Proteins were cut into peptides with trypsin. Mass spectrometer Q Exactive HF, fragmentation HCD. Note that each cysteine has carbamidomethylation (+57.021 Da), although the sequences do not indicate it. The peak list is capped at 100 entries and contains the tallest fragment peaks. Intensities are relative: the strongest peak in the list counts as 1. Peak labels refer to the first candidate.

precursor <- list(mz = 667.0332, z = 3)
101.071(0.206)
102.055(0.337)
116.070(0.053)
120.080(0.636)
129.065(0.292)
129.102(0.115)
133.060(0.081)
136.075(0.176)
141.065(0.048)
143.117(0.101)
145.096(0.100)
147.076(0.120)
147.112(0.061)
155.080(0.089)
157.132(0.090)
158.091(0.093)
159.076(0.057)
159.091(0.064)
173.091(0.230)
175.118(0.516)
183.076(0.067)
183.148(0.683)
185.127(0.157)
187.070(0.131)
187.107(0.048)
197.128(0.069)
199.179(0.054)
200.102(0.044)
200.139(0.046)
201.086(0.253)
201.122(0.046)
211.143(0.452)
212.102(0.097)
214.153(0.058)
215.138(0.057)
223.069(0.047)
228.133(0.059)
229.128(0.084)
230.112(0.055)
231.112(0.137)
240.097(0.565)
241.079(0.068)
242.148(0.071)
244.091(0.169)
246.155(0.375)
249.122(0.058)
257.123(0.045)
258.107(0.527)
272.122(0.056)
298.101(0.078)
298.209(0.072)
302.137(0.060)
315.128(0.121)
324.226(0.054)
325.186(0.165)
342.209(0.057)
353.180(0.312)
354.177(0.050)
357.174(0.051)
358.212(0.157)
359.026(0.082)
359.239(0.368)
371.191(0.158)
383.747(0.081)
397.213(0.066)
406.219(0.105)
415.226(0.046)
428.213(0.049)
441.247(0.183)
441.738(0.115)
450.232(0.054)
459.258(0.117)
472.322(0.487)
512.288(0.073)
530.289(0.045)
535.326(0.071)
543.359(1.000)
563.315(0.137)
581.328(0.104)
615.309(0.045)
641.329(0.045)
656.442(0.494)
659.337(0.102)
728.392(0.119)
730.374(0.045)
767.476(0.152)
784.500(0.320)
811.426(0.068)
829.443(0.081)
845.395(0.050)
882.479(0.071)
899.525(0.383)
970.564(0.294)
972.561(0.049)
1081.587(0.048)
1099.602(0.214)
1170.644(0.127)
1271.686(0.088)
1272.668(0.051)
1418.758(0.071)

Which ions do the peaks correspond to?
101.071 immonium Q
102.055 a(1)
120.080 immonium F
145.096 TA-CO internal
155.080 TA-H2O internal
157.132 LA-CO internal
158.091 y(1)-NH3
159.076 AD-CO internal
173.091 TA internal
175.118 y(1)
183.076 AE-H2O internal
183.148 LP-CO internal
185.127 LA internal
187.070 AD internal
201.086 AE internal
211.143 LP internal
214.153 QL-CO internal
229.128 y(2)-NH3
230.112 a(2)
231.112 FT-H2O internal
240.097 b(2)-H2O
241.079 b(2)-NH3
242.148 QL internal
244.091 DQ internal
246.155 y(2)
249.122 FT internal
258.107 b(2)
272.122 AEA internal
298.209 LAL internal
315.128 ADQ internal
324.226 LPI internal
342.209 y(3)-NH3
353.180 b(3)-H2O
357.174 DQL internal
358.212 PIF internal
359.239 y(3)
371.191 b(3)
428.213 ADQL internal
450.232 b(4)-H2O
459.258 PIFT internal
472.322 y(4)
543.359 y(5)
563.315 b(5)-H2O
581.328 b(5)
656.442 y(6)
659.337 PIFTAE internal
728.392 b(6)
767.476 y(7)-NH3
784.500 y(7)
811.426 b(7)-H2O
829.443 b(7)
899.525 y(8)
970.564 y(9)
1081.587 y(10)-H2O
1099.602 y(10)
1170.644 y(11)
1271.686 y(12)
1418.758 y(13)

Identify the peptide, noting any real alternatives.
EQLPIFTAEADQLALLAR - 99%

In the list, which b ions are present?
b2, b3, b5, b6 and b7.

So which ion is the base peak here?
Ion y(5) is the peak at m/z 543.359: the last 5 residues (ALLAR), charge 1+.

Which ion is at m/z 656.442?
Ion: y(6). m/z: 656.442. Corresponds to the last 6 residues (LALLAR), charge 1+.

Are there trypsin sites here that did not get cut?
None.